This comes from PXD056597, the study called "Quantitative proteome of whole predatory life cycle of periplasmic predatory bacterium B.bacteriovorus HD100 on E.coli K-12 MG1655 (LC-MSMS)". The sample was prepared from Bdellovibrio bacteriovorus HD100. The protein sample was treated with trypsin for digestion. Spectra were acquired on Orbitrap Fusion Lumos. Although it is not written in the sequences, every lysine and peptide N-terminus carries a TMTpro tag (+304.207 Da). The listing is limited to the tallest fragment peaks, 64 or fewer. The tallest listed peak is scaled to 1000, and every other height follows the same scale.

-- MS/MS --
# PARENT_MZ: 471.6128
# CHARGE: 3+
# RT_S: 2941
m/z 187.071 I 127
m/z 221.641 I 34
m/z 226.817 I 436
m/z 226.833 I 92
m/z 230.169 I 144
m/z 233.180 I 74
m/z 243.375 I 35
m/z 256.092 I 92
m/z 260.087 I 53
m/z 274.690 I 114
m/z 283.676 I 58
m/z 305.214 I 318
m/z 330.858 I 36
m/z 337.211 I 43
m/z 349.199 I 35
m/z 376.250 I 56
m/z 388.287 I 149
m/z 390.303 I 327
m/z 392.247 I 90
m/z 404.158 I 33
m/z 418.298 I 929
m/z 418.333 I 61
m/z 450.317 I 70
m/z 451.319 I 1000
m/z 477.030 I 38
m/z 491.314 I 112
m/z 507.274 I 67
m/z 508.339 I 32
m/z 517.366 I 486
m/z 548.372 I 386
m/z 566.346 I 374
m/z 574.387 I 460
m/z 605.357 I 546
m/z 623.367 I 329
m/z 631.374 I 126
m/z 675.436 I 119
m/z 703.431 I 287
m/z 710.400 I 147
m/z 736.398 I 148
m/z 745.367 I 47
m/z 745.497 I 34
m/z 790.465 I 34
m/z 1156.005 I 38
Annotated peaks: 451.319: y1 +K | 566.346: y2 +D | 283.676: y2^2+ | 623.367: y3 +G | 710.400: y4 +S | 418.298: b1 +I | 517.366: b2 +V | 574.387: b3 +G | 703.431: b4 +E | 790.465: b5 +S | 605.357: y3-H2O | 390.303: a1 | 675.436: a4 | 187.071: internal GE | 260.087: internal SGD | 305.214: intact tag
Peptide: IVGESGDK
Posterior probability: 99%
Precursor mass error: -0.2 ppm
Bond coverage: 7 of 7
Measured neutral mass: 1411.817 Da
Residues whose order the peaks leave open: none